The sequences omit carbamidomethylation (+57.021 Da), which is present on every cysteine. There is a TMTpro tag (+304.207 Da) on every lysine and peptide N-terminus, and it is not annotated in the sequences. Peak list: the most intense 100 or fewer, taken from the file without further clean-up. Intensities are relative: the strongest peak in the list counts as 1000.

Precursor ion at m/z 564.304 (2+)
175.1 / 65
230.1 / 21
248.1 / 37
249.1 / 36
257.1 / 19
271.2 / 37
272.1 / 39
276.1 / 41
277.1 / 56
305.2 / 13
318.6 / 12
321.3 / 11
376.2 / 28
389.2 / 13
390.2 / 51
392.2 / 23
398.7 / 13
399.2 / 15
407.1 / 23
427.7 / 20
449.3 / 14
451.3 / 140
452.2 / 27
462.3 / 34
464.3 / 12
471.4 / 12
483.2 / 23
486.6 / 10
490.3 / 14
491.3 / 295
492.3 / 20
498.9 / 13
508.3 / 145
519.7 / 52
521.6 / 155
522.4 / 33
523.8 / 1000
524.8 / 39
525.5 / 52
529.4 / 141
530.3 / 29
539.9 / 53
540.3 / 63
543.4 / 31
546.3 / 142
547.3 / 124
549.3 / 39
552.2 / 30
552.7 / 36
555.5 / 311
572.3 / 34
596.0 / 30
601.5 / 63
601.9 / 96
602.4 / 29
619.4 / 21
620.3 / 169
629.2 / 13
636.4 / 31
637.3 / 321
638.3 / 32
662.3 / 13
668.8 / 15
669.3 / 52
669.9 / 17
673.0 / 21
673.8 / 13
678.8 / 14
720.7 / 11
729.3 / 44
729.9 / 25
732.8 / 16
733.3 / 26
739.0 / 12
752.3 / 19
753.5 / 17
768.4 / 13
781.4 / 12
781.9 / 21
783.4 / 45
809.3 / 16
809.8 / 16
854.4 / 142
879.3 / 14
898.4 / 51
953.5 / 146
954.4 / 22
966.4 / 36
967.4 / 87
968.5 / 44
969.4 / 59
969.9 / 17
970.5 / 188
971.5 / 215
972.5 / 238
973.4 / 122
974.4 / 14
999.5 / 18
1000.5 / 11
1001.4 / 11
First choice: ADEYAVR 99%
PTMs: only the fixed ones | Molecular formula: C43[13C]7H79N11[15N]2O16 | Calculated monoisotopic mass: 1126.5943 Da | Intensity explained: 28% | Bond coverage: 6 of 6 | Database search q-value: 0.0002 | Order taken from the database: none
Labelled peaks: 175.1 y1; 508.3 y4; 637.3 y5; 376.2 b1; 491.3 b2; 620.3 b3; 783.4 b4; 854.4 b5; 953.5 b6; 619.4 y5-H2O; 555.5 parent-H2O++; 492.3 b2 M+1; 638.3 y5 M+1; 954.4 b6 M+1

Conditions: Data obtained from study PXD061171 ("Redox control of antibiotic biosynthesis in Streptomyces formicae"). Sample from Streptomyces formicae. Sample conditions: material: whole-cell biomass; medium: SFM agar; time: 5 days growth. Proteins were digested with trypsin. The instrument was Orbitrap Eclipse, and the fragmentation method was CID. The fragment scans are low resolution (about ±0.5 m/z).